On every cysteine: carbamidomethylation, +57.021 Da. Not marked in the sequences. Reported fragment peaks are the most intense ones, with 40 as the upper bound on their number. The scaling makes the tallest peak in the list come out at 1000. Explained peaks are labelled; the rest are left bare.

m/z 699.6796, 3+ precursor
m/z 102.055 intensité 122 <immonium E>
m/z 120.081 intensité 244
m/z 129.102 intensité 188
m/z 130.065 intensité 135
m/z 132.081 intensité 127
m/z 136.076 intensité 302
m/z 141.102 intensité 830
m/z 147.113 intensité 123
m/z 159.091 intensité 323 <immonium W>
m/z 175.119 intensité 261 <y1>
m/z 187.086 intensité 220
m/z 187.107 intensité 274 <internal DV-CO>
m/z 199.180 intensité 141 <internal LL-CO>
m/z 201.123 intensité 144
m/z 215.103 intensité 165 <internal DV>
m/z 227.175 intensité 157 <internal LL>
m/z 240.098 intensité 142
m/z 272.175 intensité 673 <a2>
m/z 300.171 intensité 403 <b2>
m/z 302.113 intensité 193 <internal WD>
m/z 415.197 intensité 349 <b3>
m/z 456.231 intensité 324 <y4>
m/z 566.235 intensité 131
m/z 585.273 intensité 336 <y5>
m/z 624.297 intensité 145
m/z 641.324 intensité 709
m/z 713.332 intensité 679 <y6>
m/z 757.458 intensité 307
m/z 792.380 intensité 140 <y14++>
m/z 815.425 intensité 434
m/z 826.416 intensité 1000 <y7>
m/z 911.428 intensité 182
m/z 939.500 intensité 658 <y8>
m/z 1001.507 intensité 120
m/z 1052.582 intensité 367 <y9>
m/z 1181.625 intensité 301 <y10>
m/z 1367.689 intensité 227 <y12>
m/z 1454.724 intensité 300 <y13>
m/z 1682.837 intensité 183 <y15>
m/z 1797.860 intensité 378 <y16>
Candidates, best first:
1. LWDVESGEELLLQEGHSR (99%)
Molecular formula: C91H141N25O32 | Calculated mass: 2096.0174 Da | Precursor error: -0.2 ppm | Share of listed intensity explained: 64% | Precursor neutral mass: 2096.017 Da

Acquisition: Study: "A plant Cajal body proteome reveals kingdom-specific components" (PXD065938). Sample source (organism): Nicotiana benthamiana. The sample: material: leaf nuclear fractions and isolated Cajal bodies; extract: fluorescence-activated sorted nuclei and particles, crosslink reversed; method: label-free, Orbitrap Exploris 480, top20 HCD; pooled peak list. For digestion, trypsin was used. The peak lists were processed by MaxQuant, which moves fragments of known charge to their 1+ m/z.